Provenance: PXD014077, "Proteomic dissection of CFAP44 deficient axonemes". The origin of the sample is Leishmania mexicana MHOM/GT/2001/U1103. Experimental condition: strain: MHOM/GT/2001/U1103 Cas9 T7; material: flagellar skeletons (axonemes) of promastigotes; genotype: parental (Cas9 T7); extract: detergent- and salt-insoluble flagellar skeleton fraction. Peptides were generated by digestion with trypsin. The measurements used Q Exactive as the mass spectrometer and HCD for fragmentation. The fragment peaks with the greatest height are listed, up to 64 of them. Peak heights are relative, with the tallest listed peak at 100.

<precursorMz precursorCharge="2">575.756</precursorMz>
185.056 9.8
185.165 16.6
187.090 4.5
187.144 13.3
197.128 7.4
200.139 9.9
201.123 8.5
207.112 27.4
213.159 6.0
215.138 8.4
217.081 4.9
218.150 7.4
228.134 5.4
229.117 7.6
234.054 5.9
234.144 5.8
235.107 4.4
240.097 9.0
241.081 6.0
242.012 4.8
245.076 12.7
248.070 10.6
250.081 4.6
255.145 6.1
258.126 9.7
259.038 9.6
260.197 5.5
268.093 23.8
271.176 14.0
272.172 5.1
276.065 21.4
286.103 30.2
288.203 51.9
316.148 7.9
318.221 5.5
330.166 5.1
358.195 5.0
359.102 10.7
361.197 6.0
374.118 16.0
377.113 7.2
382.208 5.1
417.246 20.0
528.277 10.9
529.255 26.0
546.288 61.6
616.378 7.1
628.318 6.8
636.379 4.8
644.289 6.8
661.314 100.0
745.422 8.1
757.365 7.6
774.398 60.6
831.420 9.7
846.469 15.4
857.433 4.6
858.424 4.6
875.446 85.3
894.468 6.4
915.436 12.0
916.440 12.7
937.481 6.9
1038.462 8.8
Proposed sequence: DC[Carbamidomethyl]TIDEELR (0.99)
PTMs: carbamidomethylation on C2
Intensity explained: 60%
Bonds covered: 6 of 8
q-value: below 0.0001
Protein: Flagellar radial spoke protein-like (LMXM_08_29_0660, E9AM12)
Measured neutral mass: 1149.497 Da
Order not fixed by the main ion series: D1-C2, L8-R9
Labelled peaks: 187.144 internal TI-CO; 197.128 internal TI-H2O; 201.123 internal ID-CO; 215.138 internal TI; 217.081 internal DE-CO; 229.117 internal ID; 245.076 internal DE; 248.070 a2; 271.176 y2-NH3; 276.065 b2; 288.203 y2; 330.166 internal TID; 359.102 b3-H2O; 374.118 internal DEE; 377.113 b3; 417.246 y3; 528.277 y4-H2O; 546.288 y4; 644.289 y5-NH3; 661.314 y5; 757.365 y6-NH3; 774.398 y6; 857.433 y7-H2O; 858.424 y7-NH3; 875.446 y7